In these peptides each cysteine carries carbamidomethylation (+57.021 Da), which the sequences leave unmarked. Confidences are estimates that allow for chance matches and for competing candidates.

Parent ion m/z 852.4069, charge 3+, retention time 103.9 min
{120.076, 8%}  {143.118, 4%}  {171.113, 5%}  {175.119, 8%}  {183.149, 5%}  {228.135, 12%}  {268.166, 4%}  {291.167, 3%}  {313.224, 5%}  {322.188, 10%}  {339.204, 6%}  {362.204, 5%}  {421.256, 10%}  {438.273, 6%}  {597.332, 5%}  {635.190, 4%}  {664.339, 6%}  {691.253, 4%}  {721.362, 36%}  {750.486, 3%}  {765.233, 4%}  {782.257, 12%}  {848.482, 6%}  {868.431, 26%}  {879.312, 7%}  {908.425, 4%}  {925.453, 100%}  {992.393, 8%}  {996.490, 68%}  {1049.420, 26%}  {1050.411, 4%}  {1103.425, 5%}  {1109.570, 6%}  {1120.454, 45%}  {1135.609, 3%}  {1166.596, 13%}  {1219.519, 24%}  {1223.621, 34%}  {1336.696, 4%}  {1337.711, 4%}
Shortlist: {"AENCCFPLGAVLGGIAGFGNEVFR": "99%"}
Mods: only the fixed ones | Molecular formula: C113H171N31O33S2 | Theoretical neutral mass: 2554.2097 Da | Cleavages seen: 18 of 23 | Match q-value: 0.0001 | From protein: Uncharacterized protein (PF3D7_1214900, Q8I5Q7) | Location: 204-227 | Species: Plasmodium falciparum
Annotated peaks: LG-CO internal at 143.118 | LG internal at 171.113 | y1 at 175.119 | GAV internal at 228.135 | PLG internal at 268.166 | y2 at 322.188 | PLGA internal at 339.204 | y3 at 421.256 | PLGAV internal at 438.273 | b5 at 635.190 | y5 at 664.339 | y6 at 721.362 | b6-NH3 at 765.233 | b6 at 782.257 | y7 at 868.431 | b7 at 879.312 | y8-NH3 at 908.425 | y8 at 925.453 | b8 at 992.393 | y9 at 996.490 | b9 at 1049.420 | b10-NH3 at 1103.425 | y10 at 1109.570 | b10 at 1120.454 | y11 at 1166.596 | b11 at 1219.519 | y12 at 1223.621 | y13 at 1336.696

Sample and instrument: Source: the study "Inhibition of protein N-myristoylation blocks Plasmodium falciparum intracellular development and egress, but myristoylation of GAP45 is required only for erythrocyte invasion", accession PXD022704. The sample was prepared from Plasmodium falciparum 3D7. Experimental condition: strain: 3D7; material: schizont-stage parasites (saponin-lysed infected erythrocytes); treatment: vehicle (DMSO); time: 11 hours labelling, 34 to 45 hours post-invasion; medium: RPMI 1640 with Albumax II; extract: YnMyr-labelled proteins, neutravidin enriched. Proteolysis: trypsin. For these measurements the instrument was Q Exactive.